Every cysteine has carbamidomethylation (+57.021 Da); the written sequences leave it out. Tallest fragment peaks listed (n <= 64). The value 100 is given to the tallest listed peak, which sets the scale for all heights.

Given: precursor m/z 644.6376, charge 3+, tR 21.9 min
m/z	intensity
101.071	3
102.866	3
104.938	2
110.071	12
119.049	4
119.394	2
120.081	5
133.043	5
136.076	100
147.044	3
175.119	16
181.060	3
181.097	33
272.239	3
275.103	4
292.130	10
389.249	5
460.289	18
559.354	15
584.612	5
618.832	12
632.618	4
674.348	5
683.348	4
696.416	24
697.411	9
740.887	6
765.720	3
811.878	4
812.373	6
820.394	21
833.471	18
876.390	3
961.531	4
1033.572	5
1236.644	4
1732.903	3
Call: YQCNEGFAQHHVATIR with an M+1 precursor
Conf.: fairly high
Other candidates: nothing close
Mods: only the fixed ones | Calculated mass: 1929.8904 Da | Backbone bonds with an ion: 10 of 15 | Species: Homo sapiens | Neutral mass: 1930.891 Da (M+1 peak)
Ion assignments: 101.071 -> Q immonium, 110.071 -> H immonium, 120.081 -> F immonium, 133.043 -> C(cam) immonium, 136.076 -> Y immonium, 175.119 -> y1, 275.103 -> b2-NH3, 292.130 -> b2, 389.249 -> y3, 460.289 -> y4, 559.354 -> y5, 618.832 -> y11^2+, 674.348 -> y12-H2O^2+, 683.348 -> y12^2+, 696.416 -> y6, 811.878 -> y14-NH3^2+, 812.373 -> y14-NH3^2+ isotope, 820.394 -> y14^2+, 833.471 -> y7, 961.531 -> y8, 1236.644 -> y11

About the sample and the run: Sample source (organism): Homo sapiens. Sample details: material: cerebrospinal fluid; method: label-free nanoLC-MS/MS, Q Exactive DDA Top12. Fragmentation technique: HCD.